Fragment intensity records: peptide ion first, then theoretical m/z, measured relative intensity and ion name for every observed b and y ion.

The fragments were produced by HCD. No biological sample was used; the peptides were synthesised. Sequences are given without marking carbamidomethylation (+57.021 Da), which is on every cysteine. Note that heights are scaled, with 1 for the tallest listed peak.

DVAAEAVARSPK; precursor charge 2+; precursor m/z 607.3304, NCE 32
215.10 | 1.00 = b2,
244.17 | 0.17 = y2,
286.14 | 0.93 = b3,
331.20 | 0.10 = y3,
357.18 | 0.34 = b4,
364.72 | 0.07 = y7 2+,
429.25 | 0.14 = y8 2+,
464.76 | 0.38 = y9 2+,
486.22 | 0.17 = b5,
487.30 | 0.14 = y4,
500.28 | 0.93 = y10 2+,
549.82 | 0.24 = y11 2+,
557.26 | 0.14 = b6,
558.34 | 0.48 = y5,
657.40 | 0.52 = y6,
728.44 | 0.86 = y7,
857.48 | 0.76 = y8,
883.46 | 0.10 = b9,
928.52 | 0.59 = y9,
970.50 | 0.14 = b10,
999.56 | 0.52 = y10

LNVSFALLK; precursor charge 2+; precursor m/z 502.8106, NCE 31
147.11 | 0.11 = y1,
228.13 | 1.00 = b2,
260.20 | 0.21 = y2,
327.20 | 0.06 = b3,
373.28 | 0.14 = y3,
444.32 | 0.15 = y4,
591.39 | 0.36 = y5,
632.34 | 0.04 = b6,
678.42 | 0.84 = y6,
745.42 | 0.02 = b7,
777.49 | 0.69 = y7,
891.53 | 0.39 = y8

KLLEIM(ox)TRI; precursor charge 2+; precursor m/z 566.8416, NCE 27
242.19 | 0.23 = b2,
288.20 | 0.01 = y2,
355.27 | 0.12 = b3,
389.25 | 0.05 = y3,
446.25 | 0.03 = y7 2+,
484.31 | 0.07 = b4,
501.29 | 0.12 = b8 2+,
502.79 | 0.04 = y8 2+,
536.29 | 0.13 = y4,
597.40 | 0.05 = b5,
649.37 | 0.28 = y5,
744.43 | 0.02 = b6,
778.41 | 0.44 = y6,
891.50 | 1.00 = y7,
1004.58 | 0.46 = y8

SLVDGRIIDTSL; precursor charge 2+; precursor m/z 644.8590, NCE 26
132.10 | 0.19 = y1,
201.12 | 0.99 = b2,
219.13 | 0.72 = y2,
300.19 | 0.17 = b3,
320.18 | 0.15 = y3,
415.22 | 0.06 = b4,
427.76 | 0.02 = b8 2+,
435.21 | 0.10 = y4,
485.27 | 0.06 = b9 2+,
535.80 | 0.17 = b10 2+,
544.80 | 0.10 = y10 2+,
548.29 | 0.05 = y5,
579.31 | 0.03 = b11 2+,
628.34 | 0.07 = b6,
741.43 | 0.19 = b7,
854.51 | 0.68 = b8,
874.50 | 0.28 = y8,
969.54 | 0.54 = b9,
989.53 | 0.96 = y9,
1070.58 | 0.64 = b10,
1088.59 | 1.00 = y10,
1157.62 | 0.31 = b11